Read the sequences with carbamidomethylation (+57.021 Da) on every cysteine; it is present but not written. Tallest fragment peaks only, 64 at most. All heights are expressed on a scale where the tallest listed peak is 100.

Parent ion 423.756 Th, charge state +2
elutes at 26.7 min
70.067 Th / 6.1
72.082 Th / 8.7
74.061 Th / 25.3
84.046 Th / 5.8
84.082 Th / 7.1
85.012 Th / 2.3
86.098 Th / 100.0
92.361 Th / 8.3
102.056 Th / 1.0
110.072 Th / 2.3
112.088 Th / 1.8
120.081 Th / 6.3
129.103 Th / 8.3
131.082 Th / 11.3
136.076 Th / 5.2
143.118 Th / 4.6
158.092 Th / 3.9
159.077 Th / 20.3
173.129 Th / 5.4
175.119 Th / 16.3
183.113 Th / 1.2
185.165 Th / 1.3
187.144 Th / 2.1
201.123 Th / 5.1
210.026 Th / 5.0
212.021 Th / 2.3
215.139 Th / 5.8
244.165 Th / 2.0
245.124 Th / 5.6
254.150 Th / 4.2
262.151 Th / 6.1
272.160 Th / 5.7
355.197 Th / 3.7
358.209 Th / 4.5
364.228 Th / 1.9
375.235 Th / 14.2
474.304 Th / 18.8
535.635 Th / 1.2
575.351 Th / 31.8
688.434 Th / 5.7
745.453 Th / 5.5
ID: TGLTVLSR
Reliability: 99%
Molecular formula: C36H67N11O12
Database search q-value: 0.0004
Species: Salmo salar
Observed mass: 845.497 Da
Peak labels:
Imm-L/I: 86.10
y5: 575.35
a1: 74.06
b2: 159.08
y4: 474.30
y1: 175.12
y3: 375.24
a2: 131.08
Imm-V: 72.08
y2: 262.15
internal-LT: 215.14
b3: 272.16
y6: 688.43
y2-NH3: 245.12
y7: 745.45
internal-TV-CO: 173.13
internal-TV: 201.12
y3-NH3: 358.21
b3-H2O: 254.15
y1-NH3: 158.09
b4-H2O: 355.20
internal-LT-CO: 187.14
a3: 244.17
y7-H2O 2+: 364.23
Imm-R-NH3: 112.09
internal-TV-H2O: 183.11

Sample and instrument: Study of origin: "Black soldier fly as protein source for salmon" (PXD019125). This one is from Salmo salar. Skin mucus soluble protein (20 µg in PBS, pH 8 with ammonium bicarbonate) digested with trypsin overnight; nanoLC (Ultimate 3000) coupled to Q Exactive LC-MS/MS; MaxQuant label-free (MaxLFQ) quantification against salmon proteome. Experimental condition: material: skin mucus; time: 7 weeks of feeding. The digesting enzyme was trypsin. Precursors were fragmented using HCD; instrument: Q Exactive.